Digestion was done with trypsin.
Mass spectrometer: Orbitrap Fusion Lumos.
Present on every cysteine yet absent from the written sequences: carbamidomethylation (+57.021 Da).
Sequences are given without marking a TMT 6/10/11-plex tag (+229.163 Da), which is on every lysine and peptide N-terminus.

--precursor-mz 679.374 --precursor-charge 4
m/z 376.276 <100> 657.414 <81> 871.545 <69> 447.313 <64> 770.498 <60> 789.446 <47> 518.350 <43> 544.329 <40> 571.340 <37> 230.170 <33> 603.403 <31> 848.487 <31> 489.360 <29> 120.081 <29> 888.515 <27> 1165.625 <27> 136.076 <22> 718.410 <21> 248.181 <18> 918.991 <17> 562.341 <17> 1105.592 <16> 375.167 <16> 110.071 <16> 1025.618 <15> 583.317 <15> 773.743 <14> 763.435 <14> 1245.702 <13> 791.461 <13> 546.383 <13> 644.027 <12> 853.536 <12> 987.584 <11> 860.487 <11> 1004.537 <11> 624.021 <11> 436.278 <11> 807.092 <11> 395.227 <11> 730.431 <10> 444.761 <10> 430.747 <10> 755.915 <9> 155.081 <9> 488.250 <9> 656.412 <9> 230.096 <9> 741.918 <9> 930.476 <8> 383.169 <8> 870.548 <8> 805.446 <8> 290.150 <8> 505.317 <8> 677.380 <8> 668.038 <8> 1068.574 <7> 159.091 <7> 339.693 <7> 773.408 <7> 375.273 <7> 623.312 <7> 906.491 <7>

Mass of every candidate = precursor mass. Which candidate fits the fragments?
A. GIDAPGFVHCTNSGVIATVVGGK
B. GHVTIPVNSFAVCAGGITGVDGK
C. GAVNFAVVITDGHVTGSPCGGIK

Answer: C
Count of matched b and y ions: 1 for A, 2 for B and 16 for C.

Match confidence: 0.99
Interpreted peaks: 376.28 y1; 789.45 b6; 571.34 b4; 230.17 tag ion; 603.40 y4; 489.36 y2; 120.08 imm(F); 888.52 b7; 718.41 b5; 918.99 b17-18^2+; 1105.59 y9; 110.07 imm(H); 763.44 y5; 546.38 y3; 987.58 b8; 860.49 y6; 1004.54 y8; 430.75 y6^2+; 755.92 b13^2+; 805.45 b14^2+